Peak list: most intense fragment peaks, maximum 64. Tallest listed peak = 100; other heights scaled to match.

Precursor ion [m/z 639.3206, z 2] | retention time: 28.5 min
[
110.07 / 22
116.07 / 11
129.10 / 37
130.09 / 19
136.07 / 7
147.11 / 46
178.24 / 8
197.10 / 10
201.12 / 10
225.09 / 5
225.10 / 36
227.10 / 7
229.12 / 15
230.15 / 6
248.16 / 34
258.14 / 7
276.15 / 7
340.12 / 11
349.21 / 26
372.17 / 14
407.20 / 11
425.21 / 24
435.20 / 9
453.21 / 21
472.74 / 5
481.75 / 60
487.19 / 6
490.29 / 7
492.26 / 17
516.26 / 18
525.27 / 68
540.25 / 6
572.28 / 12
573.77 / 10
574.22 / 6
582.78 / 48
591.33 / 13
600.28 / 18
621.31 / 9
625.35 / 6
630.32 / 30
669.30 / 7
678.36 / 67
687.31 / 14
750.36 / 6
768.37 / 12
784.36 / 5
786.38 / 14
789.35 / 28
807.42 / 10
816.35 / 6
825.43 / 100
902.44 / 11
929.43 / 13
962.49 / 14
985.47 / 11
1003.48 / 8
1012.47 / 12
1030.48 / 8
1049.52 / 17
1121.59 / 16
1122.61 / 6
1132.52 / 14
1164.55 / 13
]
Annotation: imm. H 110.07, y_1-H2O+ 129.10, y_1-NH3+ 130.09, y_1+ 147.11, internal SH-CO 197.10, a_2+ 201.12, internal SH 225.10, b_2+ 229.12, y_2-H2O+ 230.15, y_2+ 248.16, internal DSH 340.12, y_3+ 349.21, internal SHF 372.17, a_4+ 425.21, b_4-H2O+ 435.20, b_4+ 453.21, y_8-H2O++ 472.74, y_8++ 481.75, internal DSHF 487.19, y_4+ 492.26, y_9-H2O++ 516.26, y_9++ 525.27, a_5+ 572.28, y_10-H2O++ 573.77, y_10++ 582.78, y_5+ 591.33, b_5+ 600.28, precursor-H2O++ 630.32, b_6-H2O+ 669.30, y_6+ 678.36, b_6+ 687.31, b_7-H2O+ 768.37, b_7+ 786.38, y_7-H2O+ 807.42, y_7+ 825.43, b_8+ 929.43, y_8+ 962.49, b_9-H2O+ 1012.47, b_9+ 1030.48, y_9+ 1049.52, y_10+ 1164.55
Sequences that fit:
1. IDSHFSVE(+14.02)TTK: probable
Molecular formula: C56H88N14O20
Precursor error: -2.6 ppm
Observed mass: 1276.627 Da
Order not shown by the fragments: none

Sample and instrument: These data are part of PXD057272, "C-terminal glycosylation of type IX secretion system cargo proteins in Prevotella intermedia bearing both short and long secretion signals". Organism of origin: Prevotella intermedia ATCC 25611 = DSM 20706. Conditions of this sample: strain: ATCC 25611; medium: brain-heart infusion and tryptic soy broth with hemin, vitamin K and cysteine; time: 24 h growth. Digestion was done with trypsin. Data were collected with HCD fragmentation on Orbitrap Fusion Lumos.